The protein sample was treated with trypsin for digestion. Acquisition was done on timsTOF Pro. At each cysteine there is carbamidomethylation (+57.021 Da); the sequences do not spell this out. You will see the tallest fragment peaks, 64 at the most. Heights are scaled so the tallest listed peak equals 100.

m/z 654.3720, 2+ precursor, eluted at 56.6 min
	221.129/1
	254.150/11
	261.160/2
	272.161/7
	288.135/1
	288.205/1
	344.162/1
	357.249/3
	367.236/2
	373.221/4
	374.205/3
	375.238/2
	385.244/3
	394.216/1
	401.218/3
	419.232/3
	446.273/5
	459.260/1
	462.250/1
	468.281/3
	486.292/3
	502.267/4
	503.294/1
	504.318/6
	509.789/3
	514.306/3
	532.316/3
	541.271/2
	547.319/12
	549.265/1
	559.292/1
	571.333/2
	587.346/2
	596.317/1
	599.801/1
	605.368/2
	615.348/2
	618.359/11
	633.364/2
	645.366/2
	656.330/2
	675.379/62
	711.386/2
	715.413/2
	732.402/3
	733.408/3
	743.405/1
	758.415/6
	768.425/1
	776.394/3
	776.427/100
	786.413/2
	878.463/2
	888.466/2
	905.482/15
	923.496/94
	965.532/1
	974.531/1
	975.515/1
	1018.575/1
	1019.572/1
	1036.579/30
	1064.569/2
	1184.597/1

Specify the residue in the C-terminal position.
The residue is arginine (R).

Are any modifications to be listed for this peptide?
The answer is no.

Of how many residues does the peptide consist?
13 residues long.

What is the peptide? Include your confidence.
1. GTILFTGATASLR, probability 0.99

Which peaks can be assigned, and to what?
288.205: y2 +LR, 375.238: y3 +S, 446.273: y4 +A, 547.319: y5 +T, 618.359: y6 +A, 675.379: y7 +G, 776.427: y8 +T, 923.496: y9 +F, 462.250: y9(2+), 1036.579: y10 +L, 272.161: b3 +GTI, 385.244: b4 +L, 532.316: b5 +F, 633.364: b6 +T, 758.415: y8-H2O, 905.482: y9-H2O, 1018.575: y10-H2O, 509.789: y10-H2O(2+), 254.150: b3-H2O, 367.236: b4-H2O, 514.306: b5-H2O, 615.348: b6-H2O, 743.405: b8-H2O, 357.249: a4, 504.318: a5, 605.368: a6, 645.366: parent-H2O(2+), 261.160: internal-LF, 419.232: internal-LFTG, 1019.572: y10-H2O M+1

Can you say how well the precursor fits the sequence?
Error in ppm: +3.8 (calculated m/z 654.3695).